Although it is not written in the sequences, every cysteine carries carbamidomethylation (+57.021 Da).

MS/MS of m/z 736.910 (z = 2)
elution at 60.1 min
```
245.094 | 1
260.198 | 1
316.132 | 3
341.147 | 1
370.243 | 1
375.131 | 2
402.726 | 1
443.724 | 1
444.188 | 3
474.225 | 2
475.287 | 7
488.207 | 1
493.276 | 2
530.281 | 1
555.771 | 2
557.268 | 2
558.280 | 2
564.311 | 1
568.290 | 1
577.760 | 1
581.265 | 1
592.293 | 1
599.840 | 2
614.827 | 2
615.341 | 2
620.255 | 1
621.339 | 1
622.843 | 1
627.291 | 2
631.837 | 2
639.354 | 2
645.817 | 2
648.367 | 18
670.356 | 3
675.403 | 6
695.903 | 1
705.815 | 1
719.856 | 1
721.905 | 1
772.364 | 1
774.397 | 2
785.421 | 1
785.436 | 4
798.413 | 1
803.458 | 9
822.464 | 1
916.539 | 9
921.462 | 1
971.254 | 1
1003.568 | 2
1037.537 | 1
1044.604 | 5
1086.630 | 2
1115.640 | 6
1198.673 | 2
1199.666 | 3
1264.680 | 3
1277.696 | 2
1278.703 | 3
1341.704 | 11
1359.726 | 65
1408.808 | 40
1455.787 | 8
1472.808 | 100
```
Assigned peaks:
260.198 y2
475.287 y4
675.403 y6
803.458 y7
916.539 y8
1044.604 y9
1115.640 y10
631.837 y11^2
1359.726 y12
557.268 b5
670.356 b6
798.413 b7
370.243 y3-H2O
1198.673 y11-CH4SO
599.840 y11-CH4SO^2
622.843 y11-H2O^2
1341.704 y12-H2O
493.276 b5-CH4SO
1472.808 p
316.132 internal-PM[+15.9949]A
444.188 internal-PM[+15.9949]AQ
Top hit: LPM[+15.9949]AQLQSLSQLK (confidence 99%)
Modified residues: oxidation on M3; Intensity explained: 64%; Cleavages seen: 9 of 12; Precursor neutral mass: 1471.805 Da

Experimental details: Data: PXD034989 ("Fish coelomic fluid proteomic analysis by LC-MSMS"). Proteins were proteolysed with trypsin. The mass spectrometer was timsTOF Pro.